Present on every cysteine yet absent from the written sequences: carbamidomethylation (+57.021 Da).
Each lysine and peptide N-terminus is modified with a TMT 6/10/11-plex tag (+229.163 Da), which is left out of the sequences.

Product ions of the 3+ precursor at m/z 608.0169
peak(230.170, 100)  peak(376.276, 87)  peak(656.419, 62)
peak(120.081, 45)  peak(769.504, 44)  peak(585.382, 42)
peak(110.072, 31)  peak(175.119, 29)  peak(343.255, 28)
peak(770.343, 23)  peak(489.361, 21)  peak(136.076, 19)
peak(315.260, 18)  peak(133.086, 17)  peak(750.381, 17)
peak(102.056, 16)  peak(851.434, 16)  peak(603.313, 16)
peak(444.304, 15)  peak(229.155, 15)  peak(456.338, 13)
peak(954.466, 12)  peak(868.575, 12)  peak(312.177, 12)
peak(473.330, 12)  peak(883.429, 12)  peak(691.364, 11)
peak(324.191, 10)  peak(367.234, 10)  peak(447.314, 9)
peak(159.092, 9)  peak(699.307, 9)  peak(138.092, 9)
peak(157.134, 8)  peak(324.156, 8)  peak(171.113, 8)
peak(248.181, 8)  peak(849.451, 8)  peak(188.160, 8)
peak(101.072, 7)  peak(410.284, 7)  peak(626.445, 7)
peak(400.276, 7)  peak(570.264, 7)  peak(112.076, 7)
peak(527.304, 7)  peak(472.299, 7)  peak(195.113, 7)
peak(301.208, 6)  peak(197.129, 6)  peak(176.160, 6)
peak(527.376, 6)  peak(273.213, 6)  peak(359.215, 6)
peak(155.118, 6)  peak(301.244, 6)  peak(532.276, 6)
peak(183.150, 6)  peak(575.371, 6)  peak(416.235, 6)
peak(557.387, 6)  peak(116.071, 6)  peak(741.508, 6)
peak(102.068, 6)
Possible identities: {"LLEALVAIAEEEHR": "confident"}
Modified residues: only the fixed ones; Formula: C78[13C]4H137N20[15N]O25; Calculated mass: 1821.0199 Da; Mass error: +4.9 ppm; Matched intensity: 48%; Residues the ladder does not order: none
Fragment ions: imm(E) at 102.06; imm(H) at 110.07; y1+ at 175.12; intact tag at 230.17; y2+ at 312.18; a1+ at 315.26; b1+ at 343.26; b2+ at 456.34; a3+ at 557.39; y4+ at 570.26; b3+ at 585.38; b4+ at 656.42; y5+ at 699.31; a5+ at 741.51; b5+ at 769.50; y6+ at 770.34; b6+ at 868.58; y7+ at 883.43; y8+ at 954.47

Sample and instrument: The sample was obtained from Mus musculus. Sample details: material: skeletal muscle. Protease: trypsin. Spectra were acquired on Q Exactive HF.